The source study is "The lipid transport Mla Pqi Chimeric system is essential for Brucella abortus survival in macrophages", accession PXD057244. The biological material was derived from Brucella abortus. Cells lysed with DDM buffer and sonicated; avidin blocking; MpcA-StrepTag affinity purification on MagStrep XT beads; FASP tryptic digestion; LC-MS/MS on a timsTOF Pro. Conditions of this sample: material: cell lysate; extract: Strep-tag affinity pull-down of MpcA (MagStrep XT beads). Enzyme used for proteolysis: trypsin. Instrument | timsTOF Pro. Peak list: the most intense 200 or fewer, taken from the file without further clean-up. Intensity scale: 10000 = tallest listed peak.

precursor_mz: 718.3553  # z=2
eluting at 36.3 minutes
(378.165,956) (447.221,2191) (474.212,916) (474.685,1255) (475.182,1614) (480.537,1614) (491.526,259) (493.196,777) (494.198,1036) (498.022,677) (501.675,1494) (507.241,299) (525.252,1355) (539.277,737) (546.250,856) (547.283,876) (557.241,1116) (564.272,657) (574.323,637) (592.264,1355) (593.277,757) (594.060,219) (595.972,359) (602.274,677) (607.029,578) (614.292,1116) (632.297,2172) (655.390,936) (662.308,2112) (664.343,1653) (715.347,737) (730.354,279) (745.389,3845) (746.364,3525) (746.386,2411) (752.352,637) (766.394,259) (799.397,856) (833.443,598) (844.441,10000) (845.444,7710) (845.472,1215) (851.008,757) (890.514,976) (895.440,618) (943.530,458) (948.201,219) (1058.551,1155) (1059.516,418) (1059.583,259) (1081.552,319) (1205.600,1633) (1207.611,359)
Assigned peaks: y7 632.297, y8 +L 745.389, y9 +V 844.441, y10 +V 943.530, y11 +D 1058.551, y12 +F 1205.600, b3 +TEF 378.165, b4 +D 493.196, b5 +V 592.264, y7-H2O 614.292, b4-H2O 475.182, a5 564.272, y8 M+1 746.386, y9 M+1 845.444
Proposed peptides:
  TEFDVVLADGGANK (90%)
Mods: none | Molecular formula: C62H98N16O23 | Calculated mass: 1434.6991 Da | Mass error: -2.1 ppm | Matched intensity: 51% | Bond coverage: 6 of 13 | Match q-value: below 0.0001